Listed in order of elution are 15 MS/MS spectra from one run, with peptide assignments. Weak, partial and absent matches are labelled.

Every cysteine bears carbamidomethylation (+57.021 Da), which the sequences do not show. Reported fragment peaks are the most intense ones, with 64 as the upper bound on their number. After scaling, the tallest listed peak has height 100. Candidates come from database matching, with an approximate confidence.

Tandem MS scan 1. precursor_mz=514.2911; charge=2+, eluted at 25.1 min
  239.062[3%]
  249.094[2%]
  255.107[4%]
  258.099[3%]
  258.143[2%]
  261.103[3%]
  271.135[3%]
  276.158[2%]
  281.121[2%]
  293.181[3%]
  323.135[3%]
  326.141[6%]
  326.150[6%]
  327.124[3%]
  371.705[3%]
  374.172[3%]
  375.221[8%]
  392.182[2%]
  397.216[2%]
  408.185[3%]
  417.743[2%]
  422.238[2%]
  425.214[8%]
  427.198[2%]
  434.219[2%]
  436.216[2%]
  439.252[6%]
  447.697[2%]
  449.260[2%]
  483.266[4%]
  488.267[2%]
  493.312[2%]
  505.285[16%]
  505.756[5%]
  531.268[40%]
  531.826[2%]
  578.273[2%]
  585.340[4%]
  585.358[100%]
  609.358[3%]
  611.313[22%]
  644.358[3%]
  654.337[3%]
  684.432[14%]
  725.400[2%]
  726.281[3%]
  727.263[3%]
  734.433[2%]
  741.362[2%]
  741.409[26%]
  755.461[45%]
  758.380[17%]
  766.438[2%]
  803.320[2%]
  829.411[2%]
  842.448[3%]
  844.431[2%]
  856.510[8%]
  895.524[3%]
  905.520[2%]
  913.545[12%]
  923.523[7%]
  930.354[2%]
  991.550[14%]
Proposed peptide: NGTAVPLVEK
Probability correct: 99%
Could also be: none in contention
Matched peaks:
- 255.107: b3-H2O+
- 258.143: y2-H2O+
- 276.158: y2+
- 293.181: y5++
- 326.150: b4-H2O+
- 327.124: b4-NH3+
- 375.221: y3+
- 425.214: b5-H2O+
- 439.252: PLVE internal
- 505.285: prec-H2O++
- 585.358: y5+
- 684.432: y6+
- 734.433: b8-H2O+
- 755.461: y7+
- 856.510: y8+
- 895.524: y9-H2O+
- 913.545: y9+

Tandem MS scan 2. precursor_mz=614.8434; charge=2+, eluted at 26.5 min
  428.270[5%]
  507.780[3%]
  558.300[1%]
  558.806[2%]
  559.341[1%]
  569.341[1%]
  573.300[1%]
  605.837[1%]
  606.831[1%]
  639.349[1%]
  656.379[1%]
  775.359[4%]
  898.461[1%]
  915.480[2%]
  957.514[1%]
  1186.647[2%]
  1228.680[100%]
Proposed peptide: ITVCVLDRPR
Probability correct: 90%
Could also be: none in contention
Matched peaks:
- 428.270: y3+
- 507.780: y8++
- 558.300: y9++
- 573.300: b5+
- 605.837: prec-H2O++
- 639.349: y5-NH3+
- 656.379: y5+
- 898.461: y7-NH3+
- 915.480: y7+
- 957.514: b8+
- 1228.680: prec+

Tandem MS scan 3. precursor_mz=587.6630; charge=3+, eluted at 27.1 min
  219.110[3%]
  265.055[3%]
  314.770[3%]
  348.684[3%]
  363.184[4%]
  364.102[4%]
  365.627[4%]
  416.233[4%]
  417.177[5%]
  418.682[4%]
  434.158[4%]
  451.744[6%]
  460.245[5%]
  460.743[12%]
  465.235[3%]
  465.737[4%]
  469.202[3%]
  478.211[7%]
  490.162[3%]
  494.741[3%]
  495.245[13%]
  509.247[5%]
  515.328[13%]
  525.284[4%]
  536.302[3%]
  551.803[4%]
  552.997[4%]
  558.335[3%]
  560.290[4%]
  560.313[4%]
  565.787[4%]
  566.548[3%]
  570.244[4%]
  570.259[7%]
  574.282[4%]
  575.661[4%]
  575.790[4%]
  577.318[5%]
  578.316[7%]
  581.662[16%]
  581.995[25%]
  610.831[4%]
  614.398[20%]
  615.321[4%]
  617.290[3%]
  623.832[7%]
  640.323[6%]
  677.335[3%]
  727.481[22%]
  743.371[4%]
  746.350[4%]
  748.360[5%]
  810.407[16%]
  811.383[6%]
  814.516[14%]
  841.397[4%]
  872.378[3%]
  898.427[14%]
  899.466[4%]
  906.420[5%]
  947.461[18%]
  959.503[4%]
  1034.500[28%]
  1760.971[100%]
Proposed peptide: VGPRPSTDHSLVLLNR
Probability correct: 90%
Could also be: none in contention
Matched peaks:
- 465.235: b9-H2O++
- 509.247: b10-NH3++
- 515.328: y4+
- 525.284: y9-NH3++
- 565.787: b11-NH3++
- 577.318: b6-NH3+
- 581.662: prec-H2O+++
- 581.995: prec-NH3+++
- 614.398: y5+
- 615.321: b12-NH3++
- 623.832: b12++
- 727.481: y6+
- 810.407: b8+
- 814.516: y7+
- 947.461: b9+
- 1034.500: b10+
- 1760.971: prec+

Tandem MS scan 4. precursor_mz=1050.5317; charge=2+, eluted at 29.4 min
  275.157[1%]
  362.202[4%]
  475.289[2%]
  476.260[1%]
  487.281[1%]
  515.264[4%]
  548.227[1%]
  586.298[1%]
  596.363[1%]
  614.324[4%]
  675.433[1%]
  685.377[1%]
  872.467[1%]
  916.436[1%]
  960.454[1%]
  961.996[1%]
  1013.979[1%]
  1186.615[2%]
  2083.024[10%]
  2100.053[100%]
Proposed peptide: VGVCVVANDNNNGNVVISGAK
Probability correct: 90%
Could also be: none in contention
Matched peaks:
- 362.202: y4+
- 475.289: y5+
- 515.264: b5+
- 614.324: b6+
- 685.377: b7+
- 1186.615: y12+
- 2100.053: prec+

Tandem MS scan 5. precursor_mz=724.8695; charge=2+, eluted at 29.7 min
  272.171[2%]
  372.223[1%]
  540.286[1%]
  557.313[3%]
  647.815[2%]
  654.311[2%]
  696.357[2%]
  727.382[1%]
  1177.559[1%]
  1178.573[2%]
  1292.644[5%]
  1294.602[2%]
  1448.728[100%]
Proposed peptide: MQFVSALDREPR
Probability correct: 60%
Could also be: something else [40%]
Matched peaks:
- 272.171: y2+
- 540.286: y4-NH3+
- 557.313: y4+
- 1177.559: b10+
- 1178.573: b10+ 13C
- 1448.728: prec+

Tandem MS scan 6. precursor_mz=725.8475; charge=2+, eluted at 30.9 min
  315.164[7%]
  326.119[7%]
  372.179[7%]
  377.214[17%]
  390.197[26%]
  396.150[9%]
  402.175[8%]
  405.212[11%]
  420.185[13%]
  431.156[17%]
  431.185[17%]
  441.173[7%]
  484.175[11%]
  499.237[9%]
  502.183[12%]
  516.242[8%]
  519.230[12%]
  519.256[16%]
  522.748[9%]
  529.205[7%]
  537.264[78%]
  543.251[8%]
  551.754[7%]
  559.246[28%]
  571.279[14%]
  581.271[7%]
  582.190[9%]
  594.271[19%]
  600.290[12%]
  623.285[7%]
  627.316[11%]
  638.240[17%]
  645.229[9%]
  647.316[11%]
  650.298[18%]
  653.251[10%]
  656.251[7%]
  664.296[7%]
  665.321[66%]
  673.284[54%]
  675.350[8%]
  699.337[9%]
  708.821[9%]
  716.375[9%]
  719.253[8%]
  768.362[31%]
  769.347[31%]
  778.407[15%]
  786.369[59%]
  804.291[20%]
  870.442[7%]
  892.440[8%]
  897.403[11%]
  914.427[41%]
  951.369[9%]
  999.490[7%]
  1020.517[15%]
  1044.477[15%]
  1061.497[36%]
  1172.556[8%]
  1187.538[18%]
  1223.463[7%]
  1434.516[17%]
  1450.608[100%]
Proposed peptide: SQSQQNIQFGSLN
Probability correct: 99%
Could also be: none in contention
Matched peaks:
- 315.164: y3-H2O+
- 390.197: y4+
- 405.212: FGSL internal
- 420.185: QFGS internal
- 431.185: b4+
- 519.256: y5-H2O+
- 537.264: y5+
- 559.246: b5+
- 647.316: y6-H2O+
- 656.251: b6-NH3+
- 665.321: y6+
- 673.284: b6+
- 768.362: b7-H2O+
- 769.347: b7-NH3+
- 778.407: y7+
- 786.369: b7+
- 892.440: y8+
- 897.403: b8-NH3+
- 914.427: b8+
- 1020.517: y9+
- 1044.477: b9-NH3+
- 1061.497: b9+
- 1187.538: b11-H2O+

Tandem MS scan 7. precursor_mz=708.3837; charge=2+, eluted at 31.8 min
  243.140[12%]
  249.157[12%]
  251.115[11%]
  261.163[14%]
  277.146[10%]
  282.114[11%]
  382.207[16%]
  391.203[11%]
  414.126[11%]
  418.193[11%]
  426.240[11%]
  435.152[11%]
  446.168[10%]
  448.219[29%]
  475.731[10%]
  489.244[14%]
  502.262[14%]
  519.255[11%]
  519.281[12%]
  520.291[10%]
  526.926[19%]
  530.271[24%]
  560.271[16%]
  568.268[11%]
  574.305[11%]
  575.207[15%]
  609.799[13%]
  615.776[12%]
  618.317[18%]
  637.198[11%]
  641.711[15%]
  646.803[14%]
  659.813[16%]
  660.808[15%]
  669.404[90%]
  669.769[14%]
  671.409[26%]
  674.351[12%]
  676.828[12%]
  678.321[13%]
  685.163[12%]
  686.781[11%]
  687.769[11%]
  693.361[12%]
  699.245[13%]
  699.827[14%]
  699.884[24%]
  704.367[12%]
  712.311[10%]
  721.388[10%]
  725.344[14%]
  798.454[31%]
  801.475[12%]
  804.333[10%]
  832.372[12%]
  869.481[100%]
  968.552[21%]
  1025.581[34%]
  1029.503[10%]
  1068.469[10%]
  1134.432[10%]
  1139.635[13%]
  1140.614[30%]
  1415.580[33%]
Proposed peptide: YLNGVAEPVANIR
Probability correct: 99%
Could also be: none in contention
Matched peaks:
- 249.157: a2+
- 382.207: PVAN internal
- 391.203: b3+
- 426.240: y8-H2O++
- 448.219: b4+
- 530.271: b5-NH3+
- 618.317: b6+
- 669.404: y6+
- 699.884: prec-NH3++
- 798.454: y7+
- 869.481: y8+
- 968.552: y9+
- 1025.581: y10+
- 1139.635: y11+

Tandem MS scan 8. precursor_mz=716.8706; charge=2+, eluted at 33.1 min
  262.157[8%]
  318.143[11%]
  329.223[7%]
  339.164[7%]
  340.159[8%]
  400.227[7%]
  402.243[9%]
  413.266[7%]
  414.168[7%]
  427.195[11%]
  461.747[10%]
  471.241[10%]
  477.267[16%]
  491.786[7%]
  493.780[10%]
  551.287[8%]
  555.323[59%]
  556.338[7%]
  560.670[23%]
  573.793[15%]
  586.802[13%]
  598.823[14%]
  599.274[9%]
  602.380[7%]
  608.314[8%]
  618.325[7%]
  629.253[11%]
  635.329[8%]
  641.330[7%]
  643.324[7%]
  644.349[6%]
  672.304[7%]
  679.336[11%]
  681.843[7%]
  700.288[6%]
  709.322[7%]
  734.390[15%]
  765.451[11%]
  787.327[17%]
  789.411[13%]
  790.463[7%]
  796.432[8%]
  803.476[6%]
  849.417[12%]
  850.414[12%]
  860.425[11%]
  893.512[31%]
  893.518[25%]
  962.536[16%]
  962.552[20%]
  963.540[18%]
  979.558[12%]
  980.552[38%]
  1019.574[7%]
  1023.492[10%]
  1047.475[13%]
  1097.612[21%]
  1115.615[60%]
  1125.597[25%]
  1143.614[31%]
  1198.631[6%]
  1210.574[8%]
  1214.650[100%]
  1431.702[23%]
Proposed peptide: ALDVRPLQSYAAE
Probability correct: 99%
Could also be: none in contention
Matched peaks:
- 555.323: b5+
- 598.823: b11-H2O++
- 893.518: b8+
- 962.536: b9-H2O+
- 963.540: b9-H2O+ 13C
- 980.552: b9+
- 1115.615: a10+
- 1125.597: b10-H2O+
- 1143.614: b10+
- 1214.650: b11+

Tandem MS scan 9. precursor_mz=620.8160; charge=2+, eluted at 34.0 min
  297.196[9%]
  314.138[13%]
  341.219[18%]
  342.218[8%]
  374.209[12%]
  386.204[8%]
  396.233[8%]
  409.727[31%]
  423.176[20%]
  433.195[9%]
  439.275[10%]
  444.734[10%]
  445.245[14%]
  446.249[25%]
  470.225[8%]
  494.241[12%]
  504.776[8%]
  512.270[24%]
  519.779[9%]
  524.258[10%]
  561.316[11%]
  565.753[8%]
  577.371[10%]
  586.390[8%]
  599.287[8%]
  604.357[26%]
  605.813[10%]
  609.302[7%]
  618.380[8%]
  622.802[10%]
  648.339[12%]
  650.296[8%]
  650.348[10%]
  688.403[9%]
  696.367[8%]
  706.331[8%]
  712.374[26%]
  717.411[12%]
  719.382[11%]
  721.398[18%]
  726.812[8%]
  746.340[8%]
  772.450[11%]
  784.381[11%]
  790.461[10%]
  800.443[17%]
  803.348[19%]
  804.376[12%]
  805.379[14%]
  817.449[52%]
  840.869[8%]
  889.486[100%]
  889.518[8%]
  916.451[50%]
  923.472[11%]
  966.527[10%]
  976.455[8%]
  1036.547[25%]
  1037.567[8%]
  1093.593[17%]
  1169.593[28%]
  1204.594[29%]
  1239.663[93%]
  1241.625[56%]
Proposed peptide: APGVLGHSVAFGE
Probability correct: 99%
Could also be: none in contention
Matched peaks:
- 409.727: b9++
- 445.245: b10++
- 561.316: PGVLGH internal
- 719.382: b8+
- 746.340: y7+
- 800.443: b9-H2O+
- 889.486: b10+
- 916.451: y9+
- 1036.547: b11+
- 1093.593: b12+
- 1169.593: y12+

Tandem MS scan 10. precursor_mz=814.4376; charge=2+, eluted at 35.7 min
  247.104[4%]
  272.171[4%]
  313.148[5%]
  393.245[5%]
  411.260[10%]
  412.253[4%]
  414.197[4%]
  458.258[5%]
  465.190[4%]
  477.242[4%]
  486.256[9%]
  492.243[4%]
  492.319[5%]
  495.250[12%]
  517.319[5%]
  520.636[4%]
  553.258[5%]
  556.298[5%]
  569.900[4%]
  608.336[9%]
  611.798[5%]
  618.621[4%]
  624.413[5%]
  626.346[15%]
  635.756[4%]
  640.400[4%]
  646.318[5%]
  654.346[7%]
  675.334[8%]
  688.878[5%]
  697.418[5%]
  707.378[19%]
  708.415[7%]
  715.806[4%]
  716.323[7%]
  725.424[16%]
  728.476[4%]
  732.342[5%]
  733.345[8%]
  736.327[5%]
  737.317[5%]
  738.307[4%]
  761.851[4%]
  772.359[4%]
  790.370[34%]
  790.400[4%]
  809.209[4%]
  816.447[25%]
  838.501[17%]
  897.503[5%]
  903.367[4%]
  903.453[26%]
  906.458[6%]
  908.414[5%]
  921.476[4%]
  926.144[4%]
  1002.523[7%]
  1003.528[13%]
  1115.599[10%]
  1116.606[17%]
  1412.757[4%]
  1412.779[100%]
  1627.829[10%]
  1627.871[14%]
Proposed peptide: SQPTVLVLGSEGEGVR
Probability correct: 99%
Could also be: none in contention
Matched peaks:
- 313.148: b3+
- 411.260: PTVL internal
- 414.197: b4+
- 495.250: b5-H2O+
- 608.336: b6-H2O+
- 626.346: b6+
- 646.318: y6+
- 716.323: y7-NH3+
- 725.424: b7+
- 733.345: y7+
- 772.359: y8-H2O+
- 790.370: y8+
- 838.501: b8+
- 903.453: y9+
- 1002.523: y10+
- 1115.599: y11+
- 1412.779: y14+
- 1627.871: prec+

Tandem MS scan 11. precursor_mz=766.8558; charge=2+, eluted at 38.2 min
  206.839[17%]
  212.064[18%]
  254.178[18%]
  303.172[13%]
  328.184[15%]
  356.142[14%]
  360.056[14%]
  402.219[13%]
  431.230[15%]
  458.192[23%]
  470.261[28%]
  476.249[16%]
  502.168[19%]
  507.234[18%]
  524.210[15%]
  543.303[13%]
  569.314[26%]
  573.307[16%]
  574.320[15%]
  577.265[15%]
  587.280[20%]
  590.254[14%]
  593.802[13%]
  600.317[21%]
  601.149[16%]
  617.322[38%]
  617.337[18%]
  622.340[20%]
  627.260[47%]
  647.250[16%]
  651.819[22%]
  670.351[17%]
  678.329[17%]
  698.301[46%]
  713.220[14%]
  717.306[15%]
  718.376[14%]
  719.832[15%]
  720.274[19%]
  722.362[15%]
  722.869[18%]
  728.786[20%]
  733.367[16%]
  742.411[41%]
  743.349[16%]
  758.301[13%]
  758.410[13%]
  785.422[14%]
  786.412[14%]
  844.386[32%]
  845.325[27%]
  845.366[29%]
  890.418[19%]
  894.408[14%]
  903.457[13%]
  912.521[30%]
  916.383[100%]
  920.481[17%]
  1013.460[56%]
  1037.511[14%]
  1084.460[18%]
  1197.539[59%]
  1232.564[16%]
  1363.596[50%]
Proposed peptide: SLTPAFAPEEDGVAE
Probability correct: 30%
Could also be: something else [70%]
Matched peaks:
- 356.142: PEE internal
- 470.261: b5+
- 617.322: b6+
- 627.260: PEEDGV internal
- 670.351: b7-H2O+
- 785.422: b8+
- 845.366: y8+
- 916.383: y9+
- 1197.539: b12-H2O+

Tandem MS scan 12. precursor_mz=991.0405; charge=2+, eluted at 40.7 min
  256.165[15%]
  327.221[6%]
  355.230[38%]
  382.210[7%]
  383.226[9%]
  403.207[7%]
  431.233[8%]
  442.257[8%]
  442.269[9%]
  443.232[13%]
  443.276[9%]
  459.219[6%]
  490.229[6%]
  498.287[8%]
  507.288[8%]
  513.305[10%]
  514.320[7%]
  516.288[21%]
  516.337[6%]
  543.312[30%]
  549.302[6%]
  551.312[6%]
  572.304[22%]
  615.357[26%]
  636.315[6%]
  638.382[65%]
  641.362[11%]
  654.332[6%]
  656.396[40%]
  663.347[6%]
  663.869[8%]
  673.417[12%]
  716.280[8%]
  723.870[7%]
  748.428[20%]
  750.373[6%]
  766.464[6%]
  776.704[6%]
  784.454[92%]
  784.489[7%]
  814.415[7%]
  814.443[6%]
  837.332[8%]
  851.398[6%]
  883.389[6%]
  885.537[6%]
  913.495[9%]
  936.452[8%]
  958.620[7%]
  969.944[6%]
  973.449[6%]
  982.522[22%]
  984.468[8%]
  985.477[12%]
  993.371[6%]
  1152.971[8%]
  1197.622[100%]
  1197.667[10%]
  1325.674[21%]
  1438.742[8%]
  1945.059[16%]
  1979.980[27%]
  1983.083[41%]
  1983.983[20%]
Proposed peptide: AALVSTLQPGDDVVVVNAGR
Probability correct: 90%
Could also be: none in contention
Matched peaks:
- 256.165: b3+
- 355.230: b4+
- 442.269: b5+
- 516.288: y5+
- 543.312: b6+
- 615.357: y6+
- 638.382: b7-H2O+
- 654.332: y13-H2O++
- 656.396: b7+
- 663.347: y13++
- 784.454: b8+
- 982.522: prec-NH3++
- 1197.622: y12+
- 1325.674: y13+
- 1438.742: y14+

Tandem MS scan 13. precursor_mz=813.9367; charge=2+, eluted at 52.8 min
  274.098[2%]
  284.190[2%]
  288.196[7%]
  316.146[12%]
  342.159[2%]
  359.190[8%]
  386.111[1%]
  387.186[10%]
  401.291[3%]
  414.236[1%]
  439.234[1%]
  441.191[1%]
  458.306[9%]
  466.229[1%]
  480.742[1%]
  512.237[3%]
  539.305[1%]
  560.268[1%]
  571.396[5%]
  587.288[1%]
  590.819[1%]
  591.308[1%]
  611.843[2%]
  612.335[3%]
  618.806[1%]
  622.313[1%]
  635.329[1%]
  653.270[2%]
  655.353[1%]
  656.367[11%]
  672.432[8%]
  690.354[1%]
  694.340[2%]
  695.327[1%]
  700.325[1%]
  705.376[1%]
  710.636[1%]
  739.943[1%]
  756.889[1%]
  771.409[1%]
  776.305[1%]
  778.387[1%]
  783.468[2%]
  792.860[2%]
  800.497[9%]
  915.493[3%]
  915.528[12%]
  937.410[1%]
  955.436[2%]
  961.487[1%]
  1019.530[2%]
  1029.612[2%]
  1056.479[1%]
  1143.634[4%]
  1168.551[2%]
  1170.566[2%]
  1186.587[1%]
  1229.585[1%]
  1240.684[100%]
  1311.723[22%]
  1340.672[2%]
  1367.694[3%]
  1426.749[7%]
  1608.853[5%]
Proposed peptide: SLDAPDLDQTLGLLR
Probability correct: 99%
Could also be: none in contention
Matched peaks:
- 316.146: b3+
- 359.190: a4+
- 387.186: b4+
- 401.291: y3+
- 458.306: y4+
- 466.229: b5-H2O+
- 571.396: y5+
- 611.843: y11-H2O++
- 612.335: y11-NH3++
- 656.367: y12++
- 672.432: y6+
- 694.340: b7-H2O+
- 705.376: y13-NH3++
- 783.468: y7-NH3+
- 800.497: y7+
- 915.528: y8+
- 937.410: b9-H2O+
- 955.436: b9+
- 1056.479: b10+
- 1143.634: y10+
- 1240.684: y11+
- 1311.723: y12+
- 1426.749: y13+

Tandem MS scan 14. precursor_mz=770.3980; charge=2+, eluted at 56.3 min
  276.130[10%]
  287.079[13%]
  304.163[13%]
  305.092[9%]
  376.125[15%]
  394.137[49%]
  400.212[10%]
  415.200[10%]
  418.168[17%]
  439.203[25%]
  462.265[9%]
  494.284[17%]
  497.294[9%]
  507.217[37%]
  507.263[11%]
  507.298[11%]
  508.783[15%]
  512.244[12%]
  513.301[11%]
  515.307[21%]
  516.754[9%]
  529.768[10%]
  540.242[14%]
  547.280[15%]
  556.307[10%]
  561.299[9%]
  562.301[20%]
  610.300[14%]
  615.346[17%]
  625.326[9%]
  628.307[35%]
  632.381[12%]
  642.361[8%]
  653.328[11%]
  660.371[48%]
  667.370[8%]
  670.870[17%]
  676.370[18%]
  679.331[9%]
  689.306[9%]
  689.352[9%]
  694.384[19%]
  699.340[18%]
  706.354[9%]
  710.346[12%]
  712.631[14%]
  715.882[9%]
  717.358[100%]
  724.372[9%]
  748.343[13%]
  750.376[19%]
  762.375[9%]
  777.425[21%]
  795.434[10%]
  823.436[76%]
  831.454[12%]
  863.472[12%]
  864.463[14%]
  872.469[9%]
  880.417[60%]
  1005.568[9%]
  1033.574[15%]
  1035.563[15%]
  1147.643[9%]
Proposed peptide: AVLTGAFYPILCGSA
Probability correct: 90%
Could also be: none in contention
Matched peaks:
- 287.079: CGS-H2O internal
- 305.092: CGS internal
- 376.125: y4-H2O+
- 394.137: y4+
- 507.217: y5+
- 513.301: b6+
- 628.307: PILCGS internal
- 642.361: b7-H2O+
- 660.371: b7+
- 699.340: y7-H2O+
- 717.358: y7+
- 795.434: a8+
- 823.436: b8+
- 880.417: y8+
- 1005.568: a10+
- 1033.574: b10+

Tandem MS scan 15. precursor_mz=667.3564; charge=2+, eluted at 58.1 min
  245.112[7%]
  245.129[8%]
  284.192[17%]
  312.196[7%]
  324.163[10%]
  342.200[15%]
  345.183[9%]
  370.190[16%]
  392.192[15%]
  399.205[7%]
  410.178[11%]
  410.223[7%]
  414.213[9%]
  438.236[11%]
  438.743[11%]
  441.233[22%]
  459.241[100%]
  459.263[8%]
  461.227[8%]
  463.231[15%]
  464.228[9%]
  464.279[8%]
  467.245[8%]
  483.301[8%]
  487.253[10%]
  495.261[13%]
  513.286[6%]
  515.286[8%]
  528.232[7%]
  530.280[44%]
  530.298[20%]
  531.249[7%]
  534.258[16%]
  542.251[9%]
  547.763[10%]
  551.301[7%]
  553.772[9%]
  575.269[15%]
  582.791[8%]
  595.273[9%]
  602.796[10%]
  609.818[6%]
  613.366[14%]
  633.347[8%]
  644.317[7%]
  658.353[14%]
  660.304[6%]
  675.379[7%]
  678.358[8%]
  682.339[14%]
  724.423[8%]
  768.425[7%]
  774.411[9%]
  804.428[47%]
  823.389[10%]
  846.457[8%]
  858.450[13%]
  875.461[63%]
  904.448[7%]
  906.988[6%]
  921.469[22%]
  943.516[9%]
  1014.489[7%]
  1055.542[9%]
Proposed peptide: AVLEPFFAPTLE
Probability correct: 70%
Could also be: something else [30%]
Matched peaks:
- 284.192: b3+
- 342.200: VLE internal
- 392.192: PFF internal
- 441.233: y4-H2O+
- 459.241: y4+
- 463.231: PFFA internal
- 487.253: LEPF internal
- 530.280: y5+
- 658.353: prec-H2O++
- 804.428: b7+
- 875.461: b8+
- 921.469: y8+
- 1055.542: b10-H2O+

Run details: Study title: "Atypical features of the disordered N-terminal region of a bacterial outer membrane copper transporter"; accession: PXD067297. Taxon: Caulobacter vibrioides NA1000. Sample conditions: strain: NA1000; medium: PYE. The proteins had been digested by trypsin. Spectra from timsTOF Pro.